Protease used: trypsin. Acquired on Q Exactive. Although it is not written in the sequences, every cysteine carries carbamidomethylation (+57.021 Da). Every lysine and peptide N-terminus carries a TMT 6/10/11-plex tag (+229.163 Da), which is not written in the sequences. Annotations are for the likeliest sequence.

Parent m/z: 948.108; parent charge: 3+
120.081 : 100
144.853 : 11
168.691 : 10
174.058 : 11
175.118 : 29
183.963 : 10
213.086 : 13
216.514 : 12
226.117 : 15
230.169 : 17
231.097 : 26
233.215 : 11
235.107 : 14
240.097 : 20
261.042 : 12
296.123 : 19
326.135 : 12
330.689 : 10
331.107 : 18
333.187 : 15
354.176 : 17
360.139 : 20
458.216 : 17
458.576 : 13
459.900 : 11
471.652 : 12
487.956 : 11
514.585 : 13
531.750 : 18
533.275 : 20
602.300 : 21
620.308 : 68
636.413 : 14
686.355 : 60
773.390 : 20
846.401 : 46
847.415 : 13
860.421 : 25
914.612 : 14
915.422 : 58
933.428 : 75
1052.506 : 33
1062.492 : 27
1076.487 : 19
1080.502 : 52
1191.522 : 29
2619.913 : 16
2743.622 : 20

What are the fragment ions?
120.08 -> immonium F; 175.12 -> y1; 213.09 -> internal TE-H2O; 226.12 -> internal PQ; 230.17 -> intact tag; 231.10 -> internal TE; 235.11 -> internal SF; 333.19 -> y3; 354.18 -> internal PQQ; 360.14 -> internal TEE; 533.28 -> b3; 602.30 -> b4-H2O; 620.31 -> b4; 686.36 -> y6; 773.39 -> y7; 846.40 -> b6; 860.42 -> y8; 915.42 -> b7-H2O; 933.43 -> b7; 1052.51 -> a8; 1062.49 -> b8-H2O; 1076.49 -> y10; 1080.50 -> b8; 1191.52 -> y11

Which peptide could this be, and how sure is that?
ESSSPESFITEEVDESSSPQQGTR
How sure: almost certain